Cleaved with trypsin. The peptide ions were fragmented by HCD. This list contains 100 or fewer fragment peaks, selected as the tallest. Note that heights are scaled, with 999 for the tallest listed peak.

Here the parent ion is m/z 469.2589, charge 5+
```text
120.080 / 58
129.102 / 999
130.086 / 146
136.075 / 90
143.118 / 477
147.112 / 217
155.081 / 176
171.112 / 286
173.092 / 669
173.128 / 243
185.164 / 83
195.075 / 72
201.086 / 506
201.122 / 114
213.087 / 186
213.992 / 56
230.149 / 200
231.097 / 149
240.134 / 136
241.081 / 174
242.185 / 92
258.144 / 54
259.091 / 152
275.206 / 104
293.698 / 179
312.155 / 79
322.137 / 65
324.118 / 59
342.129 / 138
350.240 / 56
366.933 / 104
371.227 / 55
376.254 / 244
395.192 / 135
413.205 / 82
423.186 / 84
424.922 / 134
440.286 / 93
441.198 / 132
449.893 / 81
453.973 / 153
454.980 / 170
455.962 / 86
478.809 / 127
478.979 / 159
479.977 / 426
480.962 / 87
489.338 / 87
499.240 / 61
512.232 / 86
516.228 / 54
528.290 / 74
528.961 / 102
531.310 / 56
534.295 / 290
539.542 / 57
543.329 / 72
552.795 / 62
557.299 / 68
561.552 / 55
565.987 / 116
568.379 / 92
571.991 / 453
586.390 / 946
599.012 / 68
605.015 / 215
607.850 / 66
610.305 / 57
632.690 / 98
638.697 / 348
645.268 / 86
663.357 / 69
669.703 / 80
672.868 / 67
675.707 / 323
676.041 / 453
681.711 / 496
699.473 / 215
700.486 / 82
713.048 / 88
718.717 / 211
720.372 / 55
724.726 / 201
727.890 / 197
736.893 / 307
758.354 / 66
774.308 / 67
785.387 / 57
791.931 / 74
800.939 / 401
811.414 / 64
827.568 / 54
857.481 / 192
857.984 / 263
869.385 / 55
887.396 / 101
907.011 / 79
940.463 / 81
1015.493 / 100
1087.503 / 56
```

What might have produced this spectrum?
{"VAEETVIKEEEEEKLPLTKK": "firm, 99%"}

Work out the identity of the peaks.
y1-H2O: 129.102
y1-NH3: 130.086
a2: 143.118
y1: 147.112
b2: 171.112
internal AE-CO: 173.092
internal TV-CO: 173.128
internal AE: 201.086
internal TV: 201.122
internal ET-H2O: 213.087
internal TK: 230.149
internal ET: 231.097
internal KE-H2O: 240.134
internal EE-H2O: 241.081
internal IK: 242.185
internal KE: 258.144
internal EE: 259.091
y2: 275.206
y5(2+): 293.698
y6(2+): 350.240
internal IKE: 371.227
y3: 376.254
internal PLTK: 440.286
y8(2+): 478.809
y4: 489.338
b5-H2O: 512.232
internal KEEE: 516.228
y13(3+): 534.295
y9(2+): 543.329
y5-H2O: 568.379
y14(3+): 571.991
y5: 586.390
y15(3+): 605.015
y10(2+): 607.850
y16(3+): 638.697
y17(3+): 681.711
y6: 699.473
y18(3+): 724.726
y12-H2O(2+): 727.890
y12(2+): 736.893
b13(2+): 758.354
y13-H2O(2+): 791.931
y13(2+): 800.939
y7: 827.568
y14(2+): 857.481
y14(2+) isotope: 857.984
y15(2+): 907.011

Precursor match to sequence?
Expected m/z 469.2598; deviation -2.0 ppm.

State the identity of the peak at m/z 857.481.
That peak, m/z 857.481, is y14(2+): the last 14 residues (IKEEEEEKLPLTKK), charge 2+.

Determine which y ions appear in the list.
y1, y2, y3, y4, y5, y6, y7, y8, y9, y10, y12, y13, y14, y15, y16, y17 and y18.